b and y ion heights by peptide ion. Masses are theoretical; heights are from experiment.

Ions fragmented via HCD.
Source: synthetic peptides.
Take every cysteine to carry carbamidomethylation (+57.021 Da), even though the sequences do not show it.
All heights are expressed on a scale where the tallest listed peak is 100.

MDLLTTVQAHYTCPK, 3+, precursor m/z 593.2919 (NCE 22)
[247.075, 19.8] b2
[360.159, 26.4] b3
[473.243, 6.5] b4
[502.735, 1.7] y8 2+
[552.269, 8.2] y9 2+
[574.291, 3.5] b5
[602.793, 19.5] y10 2+
[653.316, 100.0] y11 2+
[709.858, 65.2] y12 2+
[766.401, 59.0] y13 2+
[823.914, 49.6] y14 2+
[876.403, 1.5] y7

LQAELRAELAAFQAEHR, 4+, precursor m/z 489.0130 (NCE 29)
[156.593, 2.4] y2 2+
[175.119, 10.6] y1
[242.150, 35.1] b2
[256.632, 6.5] y4 2+
[312.178, 18.1] y2
[313.187, 6.2] b3
[320.662, 7.9] y5 2+
[391.200, 2.3] y10 3+
[394.196, 20.1] y6 2+
[429.714, 14.7] y7 2+
[441.220, 21.9] y3
[442.230, 5.3] b4
[456.251, 10.0] b8 2+
[465.233, 7.3] y8 2+
[504.607, 13.2] y13 3+
[512.258, 71.1] y4
[512.793, 6.8] b9 2+
[521.775, 3.4] y9 2+
[547.622, 11.1] y14 3+
[548.311, 12.2] b10 2+
[571.301, 100.0] y15 3+
[583.830, 9.7] b11 2+
[613.987, 28.2] y16 3+
[640.316, 47.1] y5
[756.408, 5.2] y13 2+
[756.912, 2.7] b14 2+
[787.385, 25.4] y6
[820.929, 5.0] y14 2+
[821.433, 6.0] b15 2+
[856.447, 3.6] y15 2+
[858.422, 14.9] y7
[911.495, 3.6] b8
[929.459, 4.1] y8
[1024.579, 1.2] b9
[1095.616, 1.3] b10
[1166.653, 6.2] b11

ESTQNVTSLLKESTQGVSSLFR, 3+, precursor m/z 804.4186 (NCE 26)
[175.119, 5.2] y1
[522.303, 3.5] y4
[609.336, 21.6] y5
[659.299, 2.8] b6
[669.854, 17.1] y12 2+
[708.404, 4.7] y6
[726.396, 39.5] y13 2+
[765.425, 28.6] y7
[782.938, 11.2] y14 2+
[826.454, 32.2] y15 2+
[876.978, 100.0] y16 2+
[893.484, 13.5] y8
[926.512, 30.0] y17 2+
[983.534, 50.9] y18 2+
[994.532, 14.5] y9
[1047.563, 11.6] y19 2+
[1098.087, 13.9] y20 2+
[1210.606, 4.9] y11

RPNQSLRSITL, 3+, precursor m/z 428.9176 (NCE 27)
[132.102, 36.9] y1
[233.150, 12.9] y2
[248.635, 1.3] b4 2+
[254.161, 9.7] b2
[368.204, 3.2] b3
[426.744, 5.4] b7 2+
[470.260, 18.8] b8 2+
[496.263, 3.8] b4
[526.802, 46.4] b9 2+
[577.325, 100.0] b10 2+
[583.295, 1.7] b5
[589.367, 4.2] y5
[696.379, 1.1] b6
[702.451, 4.1] y6
[789.483, 6.2] y7

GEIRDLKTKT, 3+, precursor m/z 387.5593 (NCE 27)
[120.066, 21.7] y1
[187.071, 10.6] b2
[248.160, 7.3] y2
[295.697, 75.3] y5 2+
[349.208, 20.9] y3
[456.257, 6.9] b4
[477.303, 16.8] y4
[487.803, 29.5] y8 2+
[521.306, 12.6] b9 2+
[571.283, 100.0] b5
[684.367, 6.5] b6
[812.462, 9.9] b7